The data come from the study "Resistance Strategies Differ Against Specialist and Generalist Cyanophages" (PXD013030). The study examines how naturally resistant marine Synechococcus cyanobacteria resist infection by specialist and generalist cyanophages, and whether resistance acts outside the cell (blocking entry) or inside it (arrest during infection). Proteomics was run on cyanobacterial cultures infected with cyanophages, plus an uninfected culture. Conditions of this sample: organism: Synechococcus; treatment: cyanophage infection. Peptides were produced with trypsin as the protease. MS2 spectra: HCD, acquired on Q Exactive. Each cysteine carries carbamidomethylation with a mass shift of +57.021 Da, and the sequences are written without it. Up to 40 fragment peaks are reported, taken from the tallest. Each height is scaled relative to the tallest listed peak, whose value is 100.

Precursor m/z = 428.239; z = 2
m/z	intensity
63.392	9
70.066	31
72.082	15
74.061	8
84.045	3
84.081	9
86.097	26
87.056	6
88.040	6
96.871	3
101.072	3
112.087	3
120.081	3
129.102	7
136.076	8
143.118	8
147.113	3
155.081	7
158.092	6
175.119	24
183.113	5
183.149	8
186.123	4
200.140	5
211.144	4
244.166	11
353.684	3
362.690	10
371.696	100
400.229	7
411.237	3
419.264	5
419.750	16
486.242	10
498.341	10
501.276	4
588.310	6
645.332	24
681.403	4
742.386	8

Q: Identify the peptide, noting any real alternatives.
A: LPGSTPQR - firm

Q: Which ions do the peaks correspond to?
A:
m/z 70.066: imm. P
m/z 74.061: imm. T
m/z 84.045: imm. Q-NH3
m/z 86.097: imm. L/I
m/z 101.072: imm. Q
m/z 112.087: imm. R-NH3
m/z 155.081: internal-PG
m/z 158.092: y1-NH3
m/z 175.119: y1
m/z 183.149: a2
m/z 211.144: b2
m/z 362.690: y7-H2O++
m/z 371.696: y7++
m/z 400.229: y3
m/z 501.276: y4
m/z 588.310: y5
m/z 645.332: y6
m/z 742.386: y7

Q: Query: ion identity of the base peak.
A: The ion y7++ gives the peak at m/z 371.696; it corresponds to the last 7 residues (PGSTPQR), charge 2+.

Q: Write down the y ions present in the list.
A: y1, y3, y4, y5, y6 and y7.

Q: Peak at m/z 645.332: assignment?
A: Identity of m/z 645.332: y6 - the last 6 residues (GSTPQR), charge 1+.

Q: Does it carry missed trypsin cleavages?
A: It has none.